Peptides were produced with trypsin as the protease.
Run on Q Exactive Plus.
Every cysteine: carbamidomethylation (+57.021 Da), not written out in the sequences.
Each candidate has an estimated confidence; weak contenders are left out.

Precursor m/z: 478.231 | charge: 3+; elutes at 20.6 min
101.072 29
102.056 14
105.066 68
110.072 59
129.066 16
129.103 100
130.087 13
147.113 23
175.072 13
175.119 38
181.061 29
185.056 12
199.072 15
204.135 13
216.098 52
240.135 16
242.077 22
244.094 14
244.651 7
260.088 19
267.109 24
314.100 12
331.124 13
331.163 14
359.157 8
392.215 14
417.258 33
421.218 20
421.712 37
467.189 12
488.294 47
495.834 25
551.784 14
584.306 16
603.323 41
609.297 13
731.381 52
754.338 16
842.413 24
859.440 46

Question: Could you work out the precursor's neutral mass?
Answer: 1431.671 Da [(m/z − 1.00728) × 3].

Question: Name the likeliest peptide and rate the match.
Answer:
- SQDSGVQQDAGGKR - 99%

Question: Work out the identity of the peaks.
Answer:
| m/z | ion |
|---|---|
| 216.10 | b2 |
| 731.38 | y7 |
| 488.29 | y5 |
| 859.44 | y8 |
| 603.32 | y6 |
| 175.12 | y1 |
| 421.71 | y8-NH3++ |
| 417.26 | y4 |
| 101.07 | imm Q |
| 842.41 | y8-NH3 |
| 242.08 | internal DSG-H2O |
| 421.22 | y8-H2O++ |
| 260.09 | internal DSG |
| 129.07 | internal AG |
| 199.07 | b2-NH3 |
| 244.09 | internal QD |
| 551.78 | y11++ |
| 609.30 | y12++ |
| 331.12 | b3 |
| 314.10 | b3-NH3 |
| 359.16 | internal DSGV |
| 244.65 | y5++ |

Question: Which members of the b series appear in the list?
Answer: b2 and b3.

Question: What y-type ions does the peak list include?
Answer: y1, y4, y5, y6, y7, y8, y11 and y12.

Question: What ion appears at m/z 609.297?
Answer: The annotation at m/z 609.297 is y12++, which stands for the last 12 residues (DSGVQQDAGGKR), charge 2+.

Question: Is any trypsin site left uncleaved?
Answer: 1, on the C-terminal side of K13.